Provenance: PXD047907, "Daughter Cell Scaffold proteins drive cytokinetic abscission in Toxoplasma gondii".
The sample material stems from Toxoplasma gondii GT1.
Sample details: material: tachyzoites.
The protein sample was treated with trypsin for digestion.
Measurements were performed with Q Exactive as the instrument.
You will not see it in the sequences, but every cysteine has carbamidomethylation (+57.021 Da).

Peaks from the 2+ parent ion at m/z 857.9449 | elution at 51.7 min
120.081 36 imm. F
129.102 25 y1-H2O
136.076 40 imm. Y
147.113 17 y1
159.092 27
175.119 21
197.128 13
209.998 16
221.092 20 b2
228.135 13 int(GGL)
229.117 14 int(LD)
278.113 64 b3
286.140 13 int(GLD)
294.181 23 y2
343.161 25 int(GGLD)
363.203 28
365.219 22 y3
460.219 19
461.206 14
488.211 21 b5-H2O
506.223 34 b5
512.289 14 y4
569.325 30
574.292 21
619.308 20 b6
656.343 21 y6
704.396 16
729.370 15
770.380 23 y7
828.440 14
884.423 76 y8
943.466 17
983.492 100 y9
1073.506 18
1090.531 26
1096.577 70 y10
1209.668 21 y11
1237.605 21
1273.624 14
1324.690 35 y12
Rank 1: YGGLDLLVNNSGFAFK
Posterior probability: 99%
Mods: none | Chemical formula: C80H119N19O23 | Precursor mass error: +1.5 ppm | Share of listed intensity explained: 69% | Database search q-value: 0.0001 | Observed mass: 1713.875 Da